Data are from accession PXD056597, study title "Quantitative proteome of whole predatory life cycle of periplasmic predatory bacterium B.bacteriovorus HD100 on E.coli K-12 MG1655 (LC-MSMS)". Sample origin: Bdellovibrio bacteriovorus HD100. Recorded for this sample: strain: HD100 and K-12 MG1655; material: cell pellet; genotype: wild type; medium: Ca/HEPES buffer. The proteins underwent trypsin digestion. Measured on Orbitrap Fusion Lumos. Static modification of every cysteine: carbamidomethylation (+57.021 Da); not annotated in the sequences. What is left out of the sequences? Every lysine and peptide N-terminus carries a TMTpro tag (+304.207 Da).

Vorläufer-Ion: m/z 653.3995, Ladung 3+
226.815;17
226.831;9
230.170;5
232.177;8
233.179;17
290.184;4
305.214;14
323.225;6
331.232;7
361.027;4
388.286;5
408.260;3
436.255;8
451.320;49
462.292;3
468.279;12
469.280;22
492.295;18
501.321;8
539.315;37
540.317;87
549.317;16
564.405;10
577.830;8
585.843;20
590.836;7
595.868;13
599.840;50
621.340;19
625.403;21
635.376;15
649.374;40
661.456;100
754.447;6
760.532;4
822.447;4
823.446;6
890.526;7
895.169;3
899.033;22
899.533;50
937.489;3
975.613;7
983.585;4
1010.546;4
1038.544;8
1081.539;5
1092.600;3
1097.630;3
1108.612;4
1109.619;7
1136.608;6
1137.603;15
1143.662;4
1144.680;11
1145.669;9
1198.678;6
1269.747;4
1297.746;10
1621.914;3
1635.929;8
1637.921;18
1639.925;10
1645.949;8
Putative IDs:
1. MKDNTVPLK: 99%
Molecular formula: C69[13C]21H155N15[15N]6O23S
Calculated monoisotopic mass: 1957.1852 Da
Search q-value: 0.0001
Organism: Escherichia coli
Stretches of unproven order: K2-D3
Peaks accounted for: intact tag = 305.21, y3++ = 331.23, a1 = 408.26, b1 = 436.26, y1 = 451.32, b3++ = 492.30, b4-H2O++ = 540.32, b4++ = 549.32, y2 = 564.41, b5-H2O++ = 590.84, b5++ = 599.84, b6++ = 649.37, y3 = 661.46, b8++ = 754.45, y4 = 760.53, y6 = 975.61, b3 = 983.59, b4 = 1097.63, b5 = 1198.68, a6 = 1269.75, b6 = 1297.75